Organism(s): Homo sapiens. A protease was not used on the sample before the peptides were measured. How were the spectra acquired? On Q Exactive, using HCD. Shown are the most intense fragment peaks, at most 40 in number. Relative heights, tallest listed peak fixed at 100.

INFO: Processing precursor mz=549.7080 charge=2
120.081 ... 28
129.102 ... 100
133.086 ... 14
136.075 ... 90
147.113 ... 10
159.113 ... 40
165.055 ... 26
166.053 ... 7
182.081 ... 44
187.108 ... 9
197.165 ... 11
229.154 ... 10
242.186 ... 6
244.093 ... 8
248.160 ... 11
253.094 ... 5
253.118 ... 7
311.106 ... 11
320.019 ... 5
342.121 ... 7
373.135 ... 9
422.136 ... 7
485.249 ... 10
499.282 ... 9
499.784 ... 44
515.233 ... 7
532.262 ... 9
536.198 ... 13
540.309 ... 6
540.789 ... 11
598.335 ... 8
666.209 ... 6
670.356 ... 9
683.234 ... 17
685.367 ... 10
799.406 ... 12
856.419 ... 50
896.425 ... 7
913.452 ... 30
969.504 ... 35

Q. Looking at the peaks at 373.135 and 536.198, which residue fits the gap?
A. The interval measures 163.063 and matches tyrosine (Y), residue mass 163.063.

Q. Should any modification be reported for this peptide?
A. Yes, the peptide is modified: oxidation on M5.

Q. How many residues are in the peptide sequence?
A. 8 residues in total.

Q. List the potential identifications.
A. NEEYM[Oxidation]YAY (confidence 99%)

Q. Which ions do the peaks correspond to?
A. 182.081: y(1) | 253.118: y(2) | 244.093: b(2) | 373.135: b(3) | 536.198: b(4) | 683.234: b(5) | 666.209: b(5)-NH3 | 136.075: imm. Y

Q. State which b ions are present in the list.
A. b2, b3, b4 and b5.

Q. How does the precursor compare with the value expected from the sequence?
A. Using the theoretical m/z of 549.7079, one obtains an error of +0.2 ppm.